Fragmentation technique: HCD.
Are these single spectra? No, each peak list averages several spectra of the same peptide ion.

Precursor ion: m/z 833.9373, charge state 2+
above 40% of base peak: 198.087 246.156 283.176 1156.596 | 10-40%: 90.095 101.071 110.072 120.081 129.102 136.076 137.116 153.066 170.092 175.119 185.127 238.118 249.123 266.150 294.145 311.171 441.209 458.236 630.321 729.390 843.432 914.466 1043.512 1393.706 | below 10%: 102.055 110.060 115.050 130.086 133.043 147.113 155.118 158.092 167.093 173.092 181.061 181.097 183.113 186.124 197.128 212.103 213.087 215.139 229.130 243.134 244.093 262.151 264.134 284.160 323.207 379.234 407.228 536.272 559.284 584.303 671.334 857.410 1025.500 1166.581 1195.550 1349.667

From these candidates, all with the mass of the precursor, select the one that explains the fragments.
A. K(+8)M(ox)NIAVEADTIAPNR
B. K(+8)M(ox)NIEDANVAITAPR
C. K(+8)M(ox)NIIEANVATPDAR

Candidate C. Matched b and y fragment ions: 3 for A, 3 for B and 10 for C.

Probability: 0.99
Assigned peaks: 102.055 (Imm-E), 158.092 (y(1)-NH3), 175.119 (y(1)), 229.130 (y(2)-NH3), 246.156 (y(2)), 441.209 (y(4)-NH3), 458.236 (y(4)), 559.284 (y(5)), 630.321 (y(6)), 729.390 (y(7)), 843.432 (y(8)), 914.466 (y(9)), 1025.500 (y(10)-H2O), 1043.512 (y(10)), 1156.596 (y(11))